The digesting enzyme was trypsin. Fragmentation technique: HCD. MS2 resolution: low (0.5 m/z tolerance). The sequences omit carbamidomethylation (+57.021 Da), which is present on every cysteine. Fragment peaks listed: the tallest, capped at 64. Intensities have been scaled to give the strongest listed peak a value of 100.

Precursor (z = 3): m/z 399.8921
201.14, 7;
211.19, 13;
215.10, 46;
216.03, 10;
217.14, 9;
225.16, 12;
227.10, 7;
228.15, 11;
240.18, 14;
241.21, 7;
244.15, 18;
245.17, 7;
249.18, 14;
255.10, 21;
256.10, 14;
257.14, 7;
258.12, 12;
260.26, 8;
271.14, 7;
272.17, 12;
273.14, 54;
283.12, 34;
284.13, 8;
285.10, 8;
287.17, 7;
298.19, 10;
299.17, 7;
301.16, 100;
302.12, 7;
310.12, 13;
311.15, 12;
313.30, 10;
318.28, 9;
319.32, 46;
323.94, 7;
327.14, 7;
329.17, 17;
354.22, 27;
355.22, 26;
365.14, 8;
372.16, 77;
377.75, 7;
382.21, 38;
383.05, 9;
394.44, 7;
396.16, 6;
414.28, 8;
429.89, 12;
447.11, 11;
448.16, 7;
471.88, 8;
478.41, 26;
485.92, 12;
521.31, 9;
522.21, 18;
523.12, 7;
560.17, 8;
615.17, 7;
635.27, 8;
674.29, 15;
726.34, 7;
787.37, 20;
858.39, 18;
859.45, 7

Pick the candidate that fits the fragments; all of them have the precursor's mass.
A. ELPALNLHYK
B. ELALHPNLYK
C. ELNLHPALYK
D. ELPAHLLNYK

The answer is ELPALNLHYK, option A. b and y ions matched: 9 for A, 3 for B, 3 for C and 6 for D.

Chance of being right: 0.99
Marked peaks: 215.10: a2 | 225.16: b2-H2O | 310.12: y2 | 319.32: y8+++ or b6++ | 429.89: y7++ | 447.11: y3 | 478.41: y8++ | 560.17: y4 | 674.29: y5 | 787.37: y6 | 858.39: y7 | 859.45: y7 13C